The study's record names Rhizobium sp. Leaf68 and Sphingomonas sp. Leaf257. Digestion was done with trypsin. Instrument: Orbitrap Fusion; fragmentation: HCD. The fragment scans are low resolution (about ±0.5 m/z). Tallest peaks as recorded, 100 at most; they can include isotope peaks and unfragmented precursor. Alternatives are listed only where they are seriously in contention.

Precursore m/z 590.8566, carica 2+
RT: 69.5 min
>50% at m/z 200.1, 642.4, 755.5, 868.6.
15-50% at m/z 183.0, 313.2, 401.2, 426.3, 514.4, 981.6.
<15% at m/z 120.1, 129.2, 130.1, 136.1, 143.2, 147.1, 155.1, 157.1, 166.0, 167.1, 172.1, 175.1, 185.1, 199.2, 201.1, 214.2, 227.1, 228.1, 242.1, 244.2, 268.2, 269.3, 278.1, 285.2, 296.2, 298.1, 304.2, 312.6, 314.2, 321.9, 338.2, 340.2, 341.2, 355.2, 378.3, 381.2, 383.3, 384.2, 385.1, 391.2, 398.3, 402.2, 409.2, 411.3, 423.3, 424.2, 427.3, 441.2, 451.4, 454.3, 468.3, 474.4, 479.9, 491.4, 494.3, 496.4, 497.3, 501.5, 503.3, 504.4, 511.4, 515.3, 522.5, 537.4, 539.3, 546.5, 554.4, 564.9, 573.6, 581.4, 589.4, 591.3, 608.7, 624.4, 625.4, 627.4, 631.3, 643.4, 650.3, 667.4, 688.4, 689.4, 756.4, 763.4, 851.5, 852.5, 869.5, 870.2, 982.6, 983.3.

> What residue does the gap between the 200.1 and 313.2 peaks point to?
The gap amounts to 113.1; the matching residue is leucine or isoleucine (L/I) at residue mass 113.1.

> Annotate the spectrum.
m/z 175.1: y1
m/z 401.2: y3
m/z 514.4: y4
m/z 642.4: y5
m/z 755.5: y6
m/z 378.3: y6²⁺
m/z 868.6: y7
m/z 981.6: y8
m/z 200.1: b2
m/z 313.2: b3
m/z 426.3: b4
m/z 539.3: b5
m/z 667.4: b6
m/z 384.2: y3-NH3
m/z 624.4: y5-H2O
m/z 851.5: y7-NH3
m/z 183.0: b2-NH3
m/z 296.2: b3-NH3
m/z 409.2: b4-NH3
m/z 172.1: a2
m/z 398.3: a4
m/z 511.4: a5
m/z 385.1: y3-NH3 13C
m/z 402.2: y3 13C
m/z 427.3: b4 13C
m/z 515.3: y4 13C
m/z 643.4: y5 13C
m/z 756.4: y6 13C
m/z 852.5: y7-NH3 13C
m/z 869.5: y7 13C
m/z 982.6: y8 13C

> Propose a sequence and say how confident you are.
AQILIQIPER
Match confidence: 0.99